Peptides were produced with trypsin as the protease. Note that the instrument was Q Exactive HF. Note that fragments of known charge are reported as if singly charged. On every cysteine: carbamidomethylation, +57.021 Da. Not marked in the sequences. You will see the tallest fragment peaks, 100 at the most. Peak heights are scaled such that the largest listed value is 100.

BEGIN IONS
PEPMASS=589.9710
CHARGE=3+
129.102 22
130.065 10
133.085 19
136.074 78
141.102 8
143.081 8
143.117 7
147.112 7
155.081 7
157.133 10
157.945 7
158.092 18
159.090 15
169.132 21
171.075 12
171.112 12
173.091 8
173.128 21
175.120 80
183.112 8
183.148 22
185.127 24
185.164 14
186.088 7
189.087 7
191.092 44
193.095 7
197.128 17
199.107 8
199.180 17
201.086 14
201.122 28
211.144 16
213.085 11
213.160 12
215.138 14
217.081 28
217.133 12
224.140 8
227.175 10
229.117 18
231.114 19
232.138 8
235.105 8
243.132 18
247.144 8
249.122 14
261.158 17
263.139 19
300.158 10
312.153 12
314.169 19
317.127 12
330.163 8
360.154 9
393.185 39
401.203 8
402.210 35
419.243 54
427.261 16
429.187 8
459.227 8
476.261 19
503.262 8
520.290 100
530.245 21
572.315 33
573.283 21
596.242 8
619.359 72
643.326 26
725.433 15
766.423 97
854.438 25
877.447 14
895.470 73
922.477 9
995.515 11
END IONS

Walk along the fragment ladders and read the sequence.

The neutral mass of the precursor (m/z 589.9710, 3+) is 1766.891 Da.

Stepping through the y ions from the C-terminus, beginning from water plus a proton (19.018):
y1 175.120: +156.102 = R
y3 419.243: +244.123 = a gap, perhaps F + P, or L/I + M
y4 520.290: +101.047 = T
y5 619.359: +99.069 = V
y6 766.423: +147.064 = F
y7 895.470: +129.047 = E
Last y -> MH+ (whole peptide): 872.43 = residues left unassigned

The b-ion series, read from the N-terminus, with a start of 1.007 (one proton):
b2 217.081: +216.074 = a gap, perhaps D + T, or E + S
b3 330.163: +113.082 = L/I
b4 401.203: +71.040 = A
b5 530.245: +129.042 = E
b6 643.326: +113.081 = L/I

The complement of y 895.470 lies 230.11 from b 643.326: a gap, perhaps E + T, or M + V

So far the sequence reads {216.074}LAEL{230.11}EFVT{244.123}R, with masses in place of the unread parts. Any L could be I.

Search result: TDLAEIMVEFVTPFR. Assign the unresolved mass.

- TD: calculated 216.075, observed 216.074
- MV: calculated 230.109, observed 230.11
- PF: calculated 244.121, observed 244.123
The peptide's calculated mass is 1766.891 Da.

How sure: 99%
Identified fragments: 157.133 = internal LA-CO | 158.092 = y1-NH3 | 171.112 = internal TP-CO | 173.091 = internal AE-CO | 173.128 = internal VT-CO | 175.120 = y1 | 183.112 = internal VT-H2O | 185.127 = internal LA | 189.087 = a2 | 199.107 = internal TP | 201.086 = internal AE | 201.122 = internal VT | 215.138 = internal EI-CO | 217.081 = b2 | 229.117 = internal DL | 231.114 = internal MV | 243.132 = internal EI | 247.144 = internal FV | 300.158 = internal DLA | 312.153 = b3-H2O | 314.169 = internal LAE | 330.163 = b3 | 401.203 = b4 | 402.210 = y3-NH3 | 419.243 = y3 | 503.262 = y4-NH3 | 520.290 = y4 | 530.245 = b5 | 619.359 = y5 | 643.326 = b6 | 766.423 = y6 | 877.447 = y7-H2O | 895.470 = y7